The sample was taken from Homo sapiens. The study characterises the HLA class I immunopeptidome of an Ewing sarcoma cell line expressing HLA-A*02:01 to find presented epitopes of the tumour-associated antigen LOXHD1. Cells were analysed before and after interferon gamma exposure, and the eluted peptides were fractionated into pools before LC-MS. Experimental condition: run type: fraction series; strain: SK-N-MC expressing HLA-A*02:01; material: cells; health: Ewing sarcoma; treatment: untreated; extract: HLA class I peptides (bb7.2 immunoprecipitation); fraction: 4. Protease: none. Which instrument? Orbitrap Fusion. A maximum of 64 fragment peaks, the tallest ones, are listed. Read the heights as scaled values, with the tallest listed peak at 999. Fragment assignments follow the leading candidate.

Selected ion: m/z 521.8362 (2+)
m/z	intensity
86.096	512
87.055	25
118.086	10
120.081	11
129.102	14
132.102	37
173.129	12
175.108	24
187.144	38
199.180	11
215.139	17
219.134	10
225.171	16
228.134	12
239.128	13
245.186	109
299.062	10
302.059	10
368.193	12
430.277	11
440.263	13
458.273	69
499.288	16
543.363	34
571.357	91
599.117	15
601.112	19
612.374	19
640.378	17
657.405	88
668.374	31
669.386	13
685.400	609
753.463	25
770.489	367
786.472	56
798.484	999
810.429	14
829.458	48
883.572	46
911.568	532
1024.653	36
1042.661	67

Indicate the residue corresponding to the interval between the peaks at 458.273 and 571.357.
The spacing comes out at 113.084. That corresponds to leucine or isoleucine (L/I), residue mass 113.084.

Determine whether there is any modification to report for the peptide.
Modifications to report: none.

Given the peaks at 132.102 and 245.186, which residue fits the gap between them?
Between the peaks lies a gap of 113.084, matching leucine or isoleucine (L/I), for which the residue mass is 113.084.

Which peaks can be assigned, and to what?
- 132.102: y1 +L
- 245.186: y2 +L
- 458.273: b4
- 571.357: b5 +I
- 685.400: b6 +N
- 798.484: b7 +I
- 911.568: b8 +L
- 440.263: b4-18
- 668.374: b6-17
- 430.277: a4
- 543.363: a5
- 657.405: a6
- 770.489: a7
- 883.572: a8
- 1042.661: prec
- 187.144: int. TI-28
- 215.139: int. TI
- 228.134: int. IN
- 86.096: immonium L/I
- 87.055: immonium N

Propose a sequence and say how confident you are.
RISTINILL [99%]

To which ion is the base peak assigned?
m/z 798.484 corresponds to b7, i.e. the first 7 residues (RISTINI), charge 1+.

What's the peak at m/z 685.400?
Identity of m/z 685.400: b6 - the first 6 residues (RISTIN), charge 1+.